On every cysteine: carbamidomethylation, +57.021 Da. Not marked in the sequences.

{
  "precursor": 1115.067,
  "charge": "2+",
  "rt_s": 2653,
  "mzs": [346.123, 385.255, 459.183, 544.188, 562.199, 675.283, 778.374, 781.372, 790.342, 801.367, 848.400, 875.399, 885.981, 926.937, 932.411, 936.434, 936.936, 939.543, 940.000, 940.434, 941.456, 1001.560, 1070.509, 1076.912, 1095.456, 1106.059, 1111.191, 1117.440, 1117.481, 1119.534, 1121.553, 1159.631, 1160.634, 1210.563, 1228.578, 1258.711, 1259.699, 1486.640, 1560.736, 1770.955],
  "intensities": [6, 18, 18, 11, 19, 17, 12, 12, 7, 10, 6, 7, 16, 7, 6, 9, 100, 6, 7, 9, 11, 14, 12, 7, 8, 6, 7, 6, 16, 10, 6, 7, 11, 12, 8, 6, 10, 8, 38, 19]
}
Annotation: b(4) at 459.18 | y(17)^2 at 885.98 | y(9) at 1001.56 | b(10) at 1070.51 | p-H2O^2 at 1106.06 | y(11) at 1159.63 | b(12)-H2O at 1210.56 | b(12) at 1228.58 | y(17) at 1770.96
Ranked matches:
1) DNQTPTQSVVSAPTSTLQNLK - weak, 60%
Precursor neutral mass: 2228.119 Da

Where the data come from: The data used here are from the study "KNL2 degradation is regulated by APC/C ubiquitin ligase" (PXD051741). Organism: Arabidopsis thaliana. Experimental condition: extract: IgG bead affinity purification, in-gel tryptic digest. Proteins were subjected to digestion with trypsin. MS/MS acquired on maXis.